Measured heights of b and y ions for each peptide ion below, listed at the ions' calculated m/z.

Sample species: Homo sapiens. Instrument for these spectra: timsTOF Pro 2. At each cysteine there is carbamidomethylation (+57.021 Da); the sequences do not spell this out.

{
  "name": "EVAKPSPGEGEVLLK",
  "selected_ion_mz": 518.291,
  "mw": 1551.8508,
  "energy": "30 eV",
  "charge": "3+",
  "ions": [[844.4775,100,"y8+"],[658.4134,70,"y6+"],[471.2687,65,"y9++"],[472.3493,62,"y4+"],[787.4560,57,"y7+"],[612.3351,55,"b6+"],[147.1128,51,"y1+"],[952.4734,42,"b10+"],[300.1554,40,"b3+"],[541.2617,39,"b11++"],[766.4094,36,"b8+"],[1028.5623,36,"y10+"],[260.1969,33,"y2+"],[563.3112,25,"y11++"],[373.2809,20,"y3+"],[601.3920,19,"y5+"],[1125.6150,19,"y11+"],[941.5302,10,"y9+"]]
}

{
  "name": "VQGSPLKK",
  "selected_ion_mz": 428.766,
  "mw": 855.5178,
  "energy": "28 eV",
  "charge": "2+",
  "ions": [[629.3981,100,"y6+"],[275.2078,80,"y2+"],[485.3446,77,"y4+"],[757.4567,53,"y7+"],[572.3766,38,"y5+"]]
}

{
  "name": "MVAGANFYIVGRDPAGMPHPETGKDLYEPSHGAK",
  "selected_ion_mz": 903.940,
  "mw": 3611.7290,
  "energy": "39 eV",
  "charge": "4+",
  "ions": [[888.4210,100,"y8+"],[1110.0311,94,"y21++"],[697.8479,92,"b13++"],[596.3151,85,"y6+"],[231.1162,80,"b2+"],[1123.5604,77,"b11+"],[883.4288,76,"y16++"],[430.2119,63,"b5+"],[558.7697,62,"y10++"],[1061.5048,58,"y20++"],[1001.5051,54,"y9+"],[1274.1058,53,"y24++"],[302.1533,51,"b3+"],[1394.6885,42,"b13+"],[931.9552,41,"y17++"],[997.4755,37,"y18++"],[1025.9862,37,"y19++"],[814.8994,34,"y15++"],[725.3577,19,"y7+"],[701.8517,16,"y13++"],[544.2548,14,"b6+"],[1279.6616,13,"b12+"]]
}

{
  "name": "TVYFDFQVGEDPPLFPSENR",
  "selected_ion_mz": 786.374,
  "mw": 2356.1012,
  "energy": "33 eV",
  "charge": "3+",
  "ions": [[528.7773,100,"y9++"],[602.2892,54,"y5+"],[289.1619,45,"y2+"],[301.6483,44,"y5++"],[626.2820,36,"b5+"],[480.2509,31,"y8++"],[418.2045,31,"y3+"],[1301.5685,28,"b11+"],[959.4945,25,"y8+"],[1056.5472,25,"y9+"],[749.3577,23,"y6+"],[586.2908,21,"y10++"],[201.1234,20,"b2+"],[650.8120,20,"y11++"],[375.1825,18,"y6++"],[511.2551,18,"b4+"],[792.8863,18,"y14++"],[728.8570,18,"y13++"],[1357.6383,16,"y12+"],[862.4418,12,"y7+"],[1000.4775,11,"b8+"],[1171.5742,11,"y10+"],[505.2365,10,"y4+"],[773.3505,10,"b6+"],[1456.7067,6,"y13+"],[901.4091,5,"b7+"],[1398.6212,5,"b12+"],[866.4205,5,"y15++"],[1300.6168,5,"y11+"]]
}

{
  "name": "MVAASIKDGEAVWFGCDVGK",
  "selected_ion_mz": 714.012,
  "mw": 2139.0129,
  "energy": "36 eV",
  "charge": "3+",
  "ions": [[460.2224,100,"b5+"],[782.3502,78,"y7+"],[303.2027,69,"y3+"],[537.2684,67,"b11++"],[302.1533,58,"b3+"],[968.4294,55,"y8+"],[1073.5295,52,"b11+"],[418.2296,50,"y4+"],[586.8026,41,"b12++"],[1324.5990,41,"y12+"],[484.7184,38,"y8++"],[1004.9935,36,"y19++"],[635.2817,35,"y6+"],[1358.6772,32,"b13+"],[1267.5776,28,"y11+"],[955.4593,27,"y18++"],[578.2603,18,"y5+"],[1067.4979,17,"y9+"],[753.3765,17,"b14++"],[573.3065,9,"b6+"],[679.8423,9,"b13++"],[1172.5980,9,"b12+"],[1439.6260,8,"y13+"]]
}

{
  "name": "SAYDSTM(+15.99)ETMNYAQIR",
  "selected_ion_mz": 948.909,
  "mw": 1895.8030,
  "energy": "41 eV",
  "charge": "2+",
  "ions": [[487.2987,100,"y4+"],[996.4931,91,"y8+"],[288.2030,76,"y2+"],[1481.5559,61,"b13+"],[650.3621,59,"y5+"],[901.3244,57,"b8+"],[524.1987,57,"b5+"],[625.2464,54,"b6+"],[416.2616,52,"y3+"],[772.2818,46,"b7+"],[437.1667,36,"b4+"],[322.1397,33,"b3+"],[1272.5712,33,"y10+"],[895.4454,23,"y7+"],[1125.5358,22,"y9+"],[1247.4554,21,"b11+"],[1002.3721,19,"b9+"],[1575.6777,18,"y13+"],[1410.5188,9,"b12+"],[1460.6509,9,"y12+"],[764.4050,8,"y6+"],[1373.6188,8,"y11+"],[1609.6145,8,"b14+"]]
}

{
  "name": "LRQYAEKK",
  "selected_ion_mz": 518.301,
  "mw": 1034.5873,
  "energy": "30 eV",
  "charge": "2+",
  "ions": [[761.3940,100,"b6+"],[632.3515,71,"b5+"],[404.2504,68,"y3+"],[275.2078,53,"y2+"],[398.2510,44,"b3+"],[475.2875,41,"y4+"],[561.3143,22,"b4+"],[270.1924,15,"b2+"],[889.4890,10,"b7+"]]
}

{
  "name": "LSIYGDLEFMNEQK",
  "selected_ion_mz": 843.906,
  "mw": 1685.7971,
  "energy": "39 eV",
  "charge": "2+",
  "ions": [[796.3658,100,"y6+"],[1373.6042,81,"y11+"],[925.4084,75,"y7+"],[314.2074,68,"b3+"],[649.2974,68,"y5+"],[1210.5409,64,"y10+"],[275.1714,58,"y2+"],[534.2922,48,"b5+"],[1486.6882,47,"y12+"],[1038.5143,40,"b9+"],[404.2140,35,"y3+"],[891.4458,34,"b8+"],[477.2708,33,"b4+"],[518.2569,30,"y4+"],[762.4033,27,"b7+"],[1038.4924,25,"y8+"],[1573.7203,19,"y13+"],[649.3192,12,"b6+"],[1153.5194,11,"y9+"],[1412.6403,11,"b12+"]]
}